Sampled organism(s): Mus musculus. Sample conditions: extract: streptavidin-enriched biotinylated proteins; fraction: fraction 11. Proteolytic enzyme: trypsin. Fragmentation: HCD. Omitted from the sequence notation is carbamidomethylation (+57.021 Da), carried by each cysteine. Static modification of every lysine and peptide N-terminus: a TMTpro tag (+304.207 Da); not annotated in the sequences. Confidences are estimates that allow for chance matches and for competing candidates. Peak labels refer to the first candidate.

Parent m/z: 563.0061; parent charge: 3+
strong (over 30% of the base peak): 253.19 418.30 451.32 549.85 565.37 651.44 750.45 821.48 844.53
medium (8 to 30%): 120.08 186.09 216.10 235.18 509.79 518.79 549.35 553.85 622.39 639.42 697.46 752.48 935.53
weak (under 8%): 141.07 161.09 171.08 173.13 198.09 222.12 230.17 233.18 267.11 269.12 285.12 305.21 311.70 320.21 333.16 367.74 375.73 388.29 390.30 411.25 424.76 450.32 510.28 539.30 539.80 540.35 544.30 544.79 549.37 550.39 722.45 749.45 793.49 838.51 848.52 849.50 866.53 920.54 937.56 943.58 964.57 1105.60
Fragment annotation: 451.32 [y1] | 651.44 [y3] | 752.48 [y4] | 866.53 [y5] | 937.56 [y6] | 418.30 [b1] | 565.37 [b2] | 622.39 [b3] | 750.45 [b4] | 821.48 [b5] | 935.53 [b6] | 367.74 [y4-H2O^2+] | 848.52 [y5-H2O] | 849.50 [y5-NH3] | 424.76 [y5-H2O^2+] | 920.54 [y6-NH3] | 1105.60 [b8-H2O] | 390.30 [a1] | 722.45 [a4] | 793.49 [a5] | 186.09 [internal GQ] | 198.09 [internal NT-H2O] | 216.10 [internal NT] | 333.16 [internal FGQ] | 120.08 [F immonium] | 305.21 [intact tag]
Best match: IFGQANTSLK (confidence 99%)
Precursor mass error: +0.2 ppm | Matched intensity: 56% | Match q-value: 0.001 | Taxon: Mus musculus | Precursor neutral mass: 1685.996 Da | Residues the ladder does not order: S8-L9